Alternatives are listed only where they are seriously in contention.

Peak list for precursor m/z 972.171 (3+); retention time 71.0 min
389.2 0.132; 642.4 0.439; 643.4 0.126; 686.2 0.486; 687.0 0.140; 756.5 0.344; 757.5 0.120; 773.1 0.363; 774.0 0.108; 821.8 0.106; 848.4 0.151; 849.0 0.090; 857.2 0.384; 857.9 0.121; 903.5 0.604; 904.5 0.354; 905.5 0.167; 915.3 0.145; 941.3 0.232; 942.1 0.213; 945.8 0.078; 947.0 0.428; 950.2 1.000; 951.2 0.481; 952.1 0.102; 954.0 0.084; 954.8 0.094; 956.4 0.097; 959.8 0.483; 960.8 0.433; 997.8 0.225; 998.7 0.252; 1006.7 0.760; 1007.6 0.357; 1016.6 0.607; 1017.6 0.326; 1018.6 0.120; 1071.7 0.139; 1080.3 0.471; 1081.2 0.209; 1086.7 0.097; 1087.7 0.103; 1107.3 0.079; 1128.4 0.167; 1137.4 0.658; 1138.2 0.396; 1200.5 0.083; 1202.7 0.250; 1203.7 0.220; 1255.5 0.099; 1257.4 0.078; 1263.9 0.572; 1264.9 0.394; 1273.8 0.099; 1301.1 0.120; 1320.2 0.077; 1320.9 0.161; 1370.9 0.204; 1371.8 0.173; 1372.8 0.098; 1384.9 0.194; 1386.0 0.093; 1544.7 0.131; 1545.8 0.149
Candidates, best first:
1. SRVPYNNAAIADTGNPAWIFNPGVLEK, probability 0.90
Chemical formula: C132H200N36O39
Bonds covered: 11 of 26
Protein's organism: Streptococcus agalactiae
Neutral mass: 2913.491 Da
Ion assignments:
389.2 0.132 = y(3); 642.4 0.439 = y(6); 643.4 0.126 = y(6) 13C; 686.2 0.486 = ?; 687.0 0.140 = ?; 756.5 0.344 = y(7); 757.5 0.120 = y(7) 13C; 773.1 0.363 = b(15)^2; 774.0 0.108 = ?; 821.8 0.106 = b(16)^2 or y(15)^2; 848.4 0.151 = b(17)-NH3^2 or b(17)-H2O^2; 849.0 0.090 = ?; 857.2 0.384 = b(17)^2; 857.9 0.121 = ?; 903.5 0.604 = y(8); 904.5 0.354 = y(8) 13C; 905.5 0.167 = ?; 915.3 0.145 = y(17)^2; 941.3 0.232 = ?; 942.1 0.213 = ?; 945.8 0.078 = ?; 947.0 0.428 = ?; 950.2 1.000 = b(18)^2; 951.2 0.481 = ?; 952.1 0.102 = ?; 954.0 0.084 = ?; 954.8 0.094 = ?; 956.4 0.097 = b(9)-NH3; 959.8 0.483 = ?; 960.8 0.433 = ?; 997.8 0.225 = ?; 998.7 0.252 = ?; 1006.7 0.760 = b(19)^2; 1007.6 0.357 = ?; 1016.6 0.607 = y(9); 1017.6 0.326 = y(9) 13C; 1018.6 0.120 = ?; 1071.7 0.139 = ?; 1080.3 0.471 = b(20)^2; 1081.2 0.209 = ?; 1086.7 0.097 = b(10); 1087.7 0.103 = ?; 1107.3 0.079 = ?; 1128.4 0.167 = ?; 1137.4 0.658 = b(21)^2; 1138.2 0.396 = ?; 1200.5 0.083 = ?; 1202.7 0.250 = y(10); 1203.7 0.220 = y(10) 13C; 1255.5 0.099 = ?; 1257.4 0.078 = ?; 1263.9 0.572 = b(24)^2; 1264.9 0.394 = ?; 1273.8 0.099 = y(11); 1301.1 0.120 = ?; 1320.2 0.077 = b(25)^2; 1320.9 0.161 = ?; 1370.9 0.204 = y(12); 1371.8 0.173 = y(12) 13C; 1372.8 0.098 = ?; 1384.9 0.194 = b(26)^2; 1386.0 0.093 = ?; 1544.7 0.131 = b(15); 1545.8 0.149 = b(15) 13C

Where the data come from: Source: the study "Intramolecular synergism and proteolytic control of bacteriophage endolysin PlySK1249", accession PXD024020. Species in the dataset: Streptococcus agalactiae FSL S3-026 and Streptococcus dysgalactiae subsp. equisimilis SK1249. Peptides were generated by digestion with trypsin. Fragment masses are of low resolution, good to about 0.5 m/z.